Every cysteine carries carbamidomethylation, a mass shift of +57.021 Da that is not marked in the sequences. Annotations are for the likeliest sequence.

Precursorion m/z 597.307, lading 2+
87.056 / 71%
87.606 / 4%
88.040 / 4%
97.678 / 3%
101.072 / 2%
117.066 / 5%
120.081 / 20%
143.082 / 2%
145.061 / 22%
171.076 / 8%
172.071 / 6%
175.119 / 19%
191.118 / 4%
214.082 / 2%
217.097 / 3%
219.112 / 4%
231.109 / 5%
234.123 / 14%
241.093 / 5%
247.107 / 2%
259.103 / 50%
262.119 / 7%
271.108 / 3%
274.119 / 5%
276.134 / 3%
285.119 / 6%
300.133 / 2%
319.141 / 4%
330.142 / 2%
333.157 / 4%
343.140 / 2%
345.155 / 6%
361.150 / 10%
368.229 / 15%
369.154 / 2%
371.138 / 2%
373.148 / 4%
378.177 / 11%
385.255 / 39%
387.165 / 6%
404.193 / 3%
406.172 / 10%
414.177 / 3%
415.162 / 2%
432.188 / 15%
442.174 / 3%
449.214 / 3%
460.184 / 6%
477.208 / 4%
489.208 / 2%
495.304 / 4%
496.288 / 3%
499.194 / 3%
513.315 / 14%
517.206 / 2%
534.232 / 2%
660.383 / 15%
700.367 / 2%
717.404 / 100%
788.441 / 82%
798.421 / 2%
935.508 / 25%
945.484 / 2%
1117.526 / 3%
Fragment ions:
175.119: y1 +R
385.255: y3 +PL
513.315: y4 +Q
660.383: y5 +F
717.404: y6 +G
788.441: y7 +A
935.508: y8 +F
145.061: b2 +SG
259.103: b3 +N
406.172: b4 +F
477.208: b5 +A
534.232: b6 +G
368.229: y3-NH3
495.304: y4-H2O
496.288: y4-NH3
241.093: b3-H2O
460.184: b5-NH3
517.206: b6-NH3
117.066: a2
231.109: a3
378.177: a4
449.214: a5
172.071: internal GN
191.118: internal FA-CO
219.112: internal FA
234.123: internal NF-CO
262.119: internal NF
276.134: internal FQ
319.141: internal GNF
333.157: internal NFA
404.193: internal AGFQ
87.056: imm N
101.072: imm Q
120.081: imm F
Best match: SGNFAGFQPLR
Estimated confidence: secure, 99%
Other candidates: -
Mods: none | Chemical formula: C54H80N16O15 | Monoisotopic mass: 1192.5989 Da | Backbone bonds with an ion: 8 of 10 | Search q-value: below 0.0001 | From protein: Chromosome passenger complex (CPC) protein INCENP N terminal (LtaPh_3539500, A0A640KUY9) | Taxon: Leishmania tarentolae | Measured neutral mass: 1192.599 Da

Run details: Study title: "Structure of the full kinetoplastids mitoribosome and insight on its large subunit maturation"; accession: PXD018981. The study covers Leishmania tarentolae and Trypanosoma cruzi cruzi. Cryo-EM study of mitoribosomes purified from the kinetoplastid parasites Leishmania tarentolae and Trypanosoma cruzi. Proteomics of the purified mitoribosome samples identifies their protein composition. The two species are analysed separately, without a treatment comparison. The digestion used trypsin. Run on Q Exactive, fragmented with HCD.